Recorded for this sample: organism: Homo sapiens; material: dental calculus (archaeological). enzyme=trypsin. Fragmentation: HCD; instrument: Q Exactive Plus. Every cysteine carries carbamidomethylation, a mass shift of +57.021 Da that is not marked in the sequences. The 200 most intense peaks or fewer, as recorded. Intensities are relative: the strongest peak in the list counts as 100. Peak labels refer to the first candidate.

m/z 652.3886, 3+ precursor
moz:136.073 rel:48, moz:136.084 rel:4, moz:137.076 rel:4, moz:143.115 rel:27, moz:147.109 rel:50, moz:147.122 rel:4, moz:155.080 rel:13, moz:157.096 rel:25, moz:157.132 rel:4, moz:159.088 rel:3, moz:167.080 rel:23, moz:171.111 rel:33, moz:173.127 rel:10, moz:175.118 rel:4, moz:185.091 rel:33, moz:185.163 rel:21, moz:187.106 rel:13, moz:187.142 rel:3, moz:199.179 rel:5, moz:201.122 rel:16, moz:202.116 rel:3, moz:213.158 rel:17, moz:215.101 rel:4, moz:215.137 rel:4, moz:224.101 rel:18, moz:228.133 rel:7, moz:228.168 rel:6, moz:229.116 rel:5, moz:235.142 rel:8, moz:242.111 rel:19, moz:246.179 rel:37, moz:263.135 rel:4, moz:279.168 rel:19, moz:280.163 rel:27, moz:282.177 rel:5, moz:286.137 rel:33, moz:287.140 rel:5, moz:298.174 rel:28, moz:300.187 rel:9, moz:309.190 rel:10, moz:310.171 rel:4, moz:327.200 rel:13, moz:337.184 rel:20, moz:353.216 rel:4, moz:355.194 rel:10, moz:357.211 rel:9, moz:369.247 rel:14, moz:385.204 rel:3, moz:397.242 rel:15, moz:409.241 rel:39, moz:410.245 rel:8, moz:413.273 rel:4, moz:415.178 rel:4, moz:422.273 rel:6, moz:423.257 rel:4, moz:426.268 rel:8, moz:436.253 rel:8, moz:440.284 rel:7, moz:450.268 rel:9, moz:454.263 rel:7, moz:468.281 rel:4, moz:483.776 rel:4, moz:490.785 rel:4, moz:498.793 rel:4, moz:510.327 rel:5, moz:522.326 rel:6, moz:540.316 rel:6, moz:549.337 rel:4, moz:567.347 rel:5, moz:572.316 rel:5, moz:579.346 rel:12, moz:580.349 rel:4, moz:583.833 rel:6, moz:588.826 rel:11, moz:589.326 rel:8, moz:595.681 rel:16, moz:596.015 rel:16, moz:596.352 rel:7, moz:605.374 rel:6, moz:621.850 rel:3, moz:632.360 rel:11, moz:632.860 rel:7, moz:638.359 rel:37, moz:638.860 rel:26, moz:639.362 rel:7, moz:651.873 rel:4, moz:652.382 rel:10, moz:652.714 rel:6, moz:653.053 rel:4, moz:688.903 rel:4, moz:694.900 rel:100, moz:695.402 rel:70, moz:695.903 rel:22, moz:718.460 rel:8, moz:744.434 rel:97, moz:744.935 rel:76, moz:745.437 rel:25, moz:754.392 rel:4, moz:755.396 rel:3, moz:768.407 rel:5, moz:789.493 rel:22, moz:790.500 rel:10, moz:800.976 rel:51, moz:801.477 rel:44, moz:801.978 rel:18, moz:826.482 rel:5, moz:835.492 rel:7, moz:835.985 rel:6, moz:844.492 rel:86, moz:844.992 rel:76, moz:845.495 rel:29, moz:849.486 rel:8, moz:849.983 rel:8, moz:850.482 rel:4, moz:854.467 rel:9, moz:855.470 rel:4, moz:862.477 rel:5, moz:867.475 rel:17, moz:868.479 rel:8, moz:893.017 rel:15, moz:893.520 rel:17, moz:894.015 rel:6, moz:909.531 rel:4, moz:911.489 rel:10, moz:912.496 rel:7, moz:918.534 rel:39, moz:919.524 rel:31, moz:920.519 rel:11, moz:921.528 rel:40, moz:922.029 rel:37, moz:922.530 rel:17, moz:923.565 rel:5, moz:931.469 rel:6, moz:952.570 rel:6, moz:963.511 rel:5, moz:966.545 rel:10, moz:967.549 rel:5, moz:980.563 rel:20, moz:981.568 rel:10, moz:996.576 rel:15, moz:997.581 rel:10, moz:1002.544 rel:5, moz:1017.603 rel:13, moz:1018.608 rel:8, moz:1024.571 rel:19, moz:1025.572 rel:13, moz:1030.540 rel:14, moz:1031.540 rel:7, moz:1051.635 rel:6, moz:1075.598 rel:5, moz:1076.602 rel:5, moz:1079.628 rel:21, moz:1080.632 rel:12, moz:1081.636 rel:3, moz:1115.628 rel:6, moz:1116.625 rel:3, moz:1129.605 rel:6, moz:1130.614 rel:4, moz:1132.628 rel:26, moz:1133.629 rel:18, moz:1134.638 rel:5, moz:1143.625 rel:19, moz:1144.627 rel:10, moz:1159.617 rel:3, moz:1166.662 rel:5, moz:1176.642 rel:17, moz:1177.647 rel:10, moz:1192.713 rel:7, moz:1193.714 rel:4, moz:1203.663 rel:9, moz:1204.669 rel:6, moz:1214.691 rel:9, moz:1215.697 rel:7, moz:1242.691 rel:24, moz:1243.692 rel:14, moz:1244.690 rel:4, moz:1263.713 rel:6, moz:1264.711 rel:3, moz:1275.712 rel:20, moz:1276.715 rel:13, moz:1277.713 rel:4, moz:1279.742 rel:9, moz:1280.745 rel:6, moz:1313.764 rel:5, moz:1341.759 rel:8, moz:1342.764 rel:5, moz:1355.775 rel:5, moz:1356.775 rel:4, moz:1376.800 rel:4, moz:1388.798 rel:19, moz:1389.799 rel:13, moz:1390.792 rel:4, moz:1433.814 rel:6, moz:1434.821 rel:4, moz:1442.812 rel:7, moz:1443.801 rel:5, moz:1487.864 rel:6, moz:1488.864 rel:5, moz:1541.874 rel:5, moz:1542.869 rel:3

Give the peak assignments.
147.109,y1 +K
246.179,y2 +V
409.241,y3 +Y
522.326,y4 +I
579.346,y5 +G
862.477,y7 +PW
1075.598,y9 +RG
1176.642,y10 +T
588.826,y10²⁺
1275.712,y11 +V
638.359,y11²⁺
1388.798,y12 +I
694.900,y12²⁺
1487.864,y13 +V
744.434,y13²⁺
800.976,y14²⁺ +L
844.492,y15²⁺ +S
893.017,y16²⁺ +P
595.681,y16³⁺
921.528,y17²⁺ +G
171.111,b2 +LG
355.194,b4 +PS
468.281,b5 +L
567.347,b6 +V
1376.800,b13
688.903,b13²⁺
1433.814,b14 +G
228.168,y2-H2O
1159.617,y10-NH3
835.492,y15-H2O²⁺
337.184,b4-H2O
450.268,b5-H2O
549.337,b6-H2O
143.115,a2
327.200,a4
440.284,a5
652.382,parent³⁺
224.101,int GPS-H2O
242.111,int GPS
280.163,int PSL-H2O
282.177,int SLV-H2O
298.174,int PSL
300.187,int SLV
397.242,int PSLV
413.273,int SLVI
510.327,int PSLVI
136.073,imm(Y)
159.088,imm(W)
137.076,imm(Y) isotope
410.245,y3 isotope
580.349,y5 isotope
589.326,y10²⁺ isotope
596.015,y16³⁺ isotope
596.352,y16³⁺ 2nd isotope
638.860,y11²⁺ isotope
639.362,y11²⁺ 2nd isotope
652.714,parent³⁺ isotope
653.053,parent³⁺ 2nd isotope
695.402,y12²⁺ isotope
695.903,y12²⁺ 2nd isotope
744.935,y13²⁺ isotope
745.437,y13²⁺ 2nd isotope
801.477,y14²⁺ isotope
801.978,y14²⁺ 2nd isotope
844.992,y15²⁺ isotope
845.495,y15²⁺ 2nd isotope
893.520,y16²⁺ isotope
894.015,y16²⁺ 2nd isotope
922.029,y17²⁺ isotope
922.530,y17²⁺ 2nd isotope
1076.602,y9 isotope
1177.647,y10 isotope
1276.715,y11 isotope
1277.713,y11 2nd isotope
1389.799,y12 isotope
1390.792,y12 2nd isotope
1434.821,b14 isotope
1488.864,y13 isotope

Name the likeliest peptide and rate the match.
LGPSLVIVTRGPWGIYVK, probability 0.99